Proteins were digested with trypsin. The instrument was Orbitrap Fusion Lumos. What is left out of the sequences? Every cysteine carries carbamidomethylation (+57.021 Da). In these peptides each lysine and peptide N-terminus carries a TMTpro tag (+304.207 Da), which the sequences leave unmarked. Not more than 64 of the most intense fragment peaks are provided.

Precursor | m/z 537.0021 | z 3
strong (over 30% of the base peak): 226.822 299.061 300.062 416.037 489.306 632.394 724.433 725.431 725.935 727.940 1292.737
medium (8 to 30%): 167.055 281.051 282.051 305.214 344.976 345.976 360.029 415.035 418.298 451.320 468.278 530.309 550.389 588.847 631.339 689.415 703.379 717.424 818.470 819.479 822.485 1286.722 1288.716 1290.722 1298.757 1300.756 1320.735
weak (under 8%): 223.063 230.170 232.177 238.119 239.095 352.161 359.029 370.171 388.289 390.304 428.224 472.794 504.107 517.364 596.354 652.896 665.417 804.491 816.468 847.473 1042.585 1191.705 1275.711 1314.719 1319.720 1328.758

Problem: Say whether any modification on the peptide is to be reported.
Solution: No, none to report.

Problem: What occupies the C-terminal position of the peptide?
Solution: Lysine, K.

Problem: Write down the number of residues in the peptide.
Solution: 9 residues.

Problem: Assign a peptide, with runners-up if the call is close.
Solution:
#1 IVDGVRDVK: 0.99

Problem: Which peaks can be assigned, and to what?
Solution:
y6++: 489.306
b3: 632.394
y1: 451.320
b4: 689.415
b7++: 530.309
b1: 418.298
intact tag: 305.214
y2: 550.389
y3: 665.417
b2: 517.364
y4-NH3: 804.491
a1: 390.304
b6++: 472.794
int. DGVR: 428.224
y8++: 596.354
b7-NH3: 1042.585
y8: 1191.705

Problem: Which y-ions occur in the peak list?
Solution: y1, y2, y3, y6 and y8.

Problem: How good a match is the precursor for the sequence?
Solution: The calculated value is m/z 537.0025, and the resulting error is -0.7 ppm.

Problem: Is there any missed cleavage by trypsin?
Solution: 1; cleavage was missed after R6.